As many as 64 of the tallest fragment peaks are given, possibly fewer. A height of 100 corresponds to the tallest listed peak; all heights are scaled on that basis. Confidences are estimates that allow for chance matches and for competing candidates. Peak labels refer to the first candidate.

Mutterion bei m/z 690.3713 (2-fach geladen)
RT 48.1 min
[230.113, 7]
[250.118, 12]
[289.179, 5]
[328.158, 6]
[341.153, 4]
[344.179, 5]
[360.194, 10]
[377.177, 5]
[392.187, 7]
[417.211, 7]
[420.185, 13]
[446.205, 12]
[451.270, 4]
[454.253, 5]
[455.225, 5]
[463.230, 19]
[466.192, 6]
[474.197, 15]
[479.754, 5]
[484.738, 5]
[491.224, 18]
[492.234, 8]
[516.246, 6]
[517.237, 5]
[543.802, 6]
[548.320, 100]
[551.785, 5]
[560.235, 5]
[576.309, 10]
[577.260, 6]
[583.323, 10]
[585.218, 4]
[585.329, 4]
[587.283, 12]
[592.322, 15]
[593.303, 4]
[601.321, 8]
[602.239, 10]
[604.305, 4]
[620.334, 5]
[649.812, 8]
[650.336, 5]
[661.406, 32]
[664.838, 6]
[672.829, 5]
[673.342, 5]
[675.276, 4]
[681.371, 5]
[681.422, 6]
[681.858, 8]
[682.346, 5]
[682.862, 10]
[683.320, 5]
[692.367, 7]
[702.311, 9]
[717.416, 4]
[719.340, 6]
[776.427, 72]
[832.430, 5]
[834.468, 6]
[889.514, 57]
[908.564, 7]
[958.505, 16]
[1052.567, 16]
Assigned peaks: y3 at 451.270, y4 at 548.320, y5 at 661.406, y6 at 776.427, y7 at 889.514, y8 at 1052.567, b4 at 328.158, b5 at 491.224, b6 at 604.305, b7 at 719.340, b8 at 832.430, b5-NH3 at 474.197, b6-NH3 at 587.283, b7-NH3 at 702.311, a5 at 463.230, parent-H2O++ at 681.371, parent-NH3++ at 681.858, internal AANY at 420.185
Top candidate: AAANYLDIPLYR
How sure: 99%
PTMs: none
Precursor mass error: +2.6 ppm
Explained intensity: 56%
Cleavages seen: 6 of 11
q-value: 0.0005
Measured neutral mass: 1378.728 Da

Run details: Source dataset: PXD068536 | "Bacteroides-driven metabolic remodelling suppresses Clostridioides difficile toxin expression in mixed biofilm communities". The analysed material came from Phocaeicola dorei CL02T00C15. Sample conditions: strain: CL02T00C15; medium: SAB+ broth. The protein sample was treated with trypsin for digestion. The mass spectrometer was timsTOF Pro.